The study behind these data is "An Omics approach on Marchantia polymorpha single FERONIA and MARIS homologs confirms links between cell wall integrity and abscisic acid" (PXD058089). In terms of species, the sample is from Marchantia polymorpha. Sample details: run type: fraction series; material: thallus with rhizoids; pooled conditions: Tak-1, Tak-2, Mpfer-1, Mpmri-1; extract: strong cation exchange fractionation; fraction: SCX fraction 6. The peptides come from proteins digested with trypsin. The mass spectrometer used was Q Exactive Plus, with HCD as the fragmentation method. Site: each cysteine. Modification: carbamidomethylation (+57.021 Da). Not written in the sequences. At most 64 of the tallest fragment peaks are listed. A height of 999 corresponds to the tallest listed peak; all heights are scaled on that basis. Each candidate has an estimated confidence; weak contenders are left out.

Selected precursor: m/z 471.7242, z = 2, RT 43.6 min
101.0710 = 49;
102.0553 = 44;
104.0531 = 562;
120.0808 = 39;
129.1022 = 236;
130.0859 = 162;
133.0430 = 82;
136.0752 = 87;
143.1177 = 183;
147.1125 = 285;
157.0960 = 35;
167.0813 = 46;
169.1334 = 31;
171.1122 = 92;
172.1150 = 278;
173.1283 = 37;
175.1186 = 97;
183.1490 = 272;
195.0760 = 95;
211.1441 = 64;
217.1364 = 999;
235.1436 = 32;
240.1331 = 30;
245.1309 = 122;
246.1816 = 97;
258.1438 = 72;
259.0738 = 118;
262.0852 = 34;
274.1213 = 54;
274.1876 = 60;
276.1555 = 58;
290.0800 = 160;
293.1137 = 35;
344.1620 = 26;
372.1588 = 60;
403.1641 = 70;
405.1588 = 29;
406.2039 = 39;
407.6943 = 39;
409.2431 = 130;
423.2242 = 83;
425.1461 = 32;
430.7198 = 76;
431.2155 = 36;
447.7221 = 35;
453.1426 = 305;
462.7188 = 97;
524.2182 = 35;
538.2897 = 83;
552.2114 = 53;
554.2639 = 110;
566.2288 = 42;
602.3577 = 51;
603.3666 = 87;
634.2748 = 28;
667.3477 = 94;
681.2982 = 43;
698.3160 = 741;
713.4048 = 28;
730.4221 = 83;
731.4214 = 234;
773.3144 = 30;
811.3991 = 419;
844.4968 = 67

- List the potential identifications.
    MLCEYVK, high, 99%

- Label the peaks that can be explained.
  102.0553: imm. E | 104.0531: imm. M | 129.1022: y1-H2O | 130.0859: y1-NH3 | 133.0430: imm. C(cam) | 136.0752: imm. Y | 147.1125: y1 | 217.1364: a2 | 245.1309: b2 | 246.1816: y2 | 262.0852: int. CE-CO | 274.1213: int. LC | 290.0800: int. CE | 293.1137: int. EY | 403.1641: int. LCE | 405.1588: b3 | 406.2039: y6^2+ | 409.2431: y3 | 453.1426: int. CEY | 462.7188: p-H2O^2+ | 538.2897: y4 | 552.2114: int. CEYV | 566.2288: int. LCEY | 698.3160: y5 | 811.3991: y6

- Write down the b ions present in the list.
  b2 and b3.